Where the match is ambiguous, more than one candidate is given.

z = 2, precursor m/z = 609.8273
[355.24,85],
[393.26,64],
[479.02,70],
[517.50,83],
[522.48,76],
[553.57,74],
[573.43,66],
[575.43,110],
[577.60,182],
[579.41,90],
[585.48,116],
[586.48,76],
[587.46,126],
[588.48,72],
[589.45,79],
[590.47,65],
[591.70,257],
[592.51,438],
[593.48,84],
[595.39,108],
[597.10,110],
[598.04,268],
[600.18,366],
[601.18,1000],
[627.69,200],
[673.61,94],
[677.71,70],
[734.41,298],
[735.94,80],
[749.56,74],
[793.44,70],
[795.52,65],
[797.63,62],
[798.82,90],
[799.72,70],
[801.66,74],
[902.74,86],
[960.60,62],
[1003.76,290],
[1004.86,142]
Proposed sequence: SQTTQGVWLAK - very strong
Mods: none
Matched intensity: 34%
Cleavages seen: 5 of 10
Residues the ladder does not order: S1-Q2, G6-V7, W8-K11
Assigned peaks:
517.50 y(4)
575.43 a(6)
585.48 b(6)-H2O
601.18 parent-H2O^2+
673.61 y(6)
801.66 y(7)
902.74 y(8)
1003.76 y(9)
1004.86 y(9) iso1

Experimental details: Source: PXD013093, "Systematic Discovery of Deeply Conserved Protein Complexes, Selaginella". Source species: Selaginella moellendorffii. Experimental condition: run type: fraction series; material: green tissue; extract: native protein extract, size exclusion chromatography; fraction: SEC fraction 06. The protease here was trypsin. Instrument used: Orbitrap Fusion Lumos. Fragment masses are of low resolution, good to about 0.5 m/z.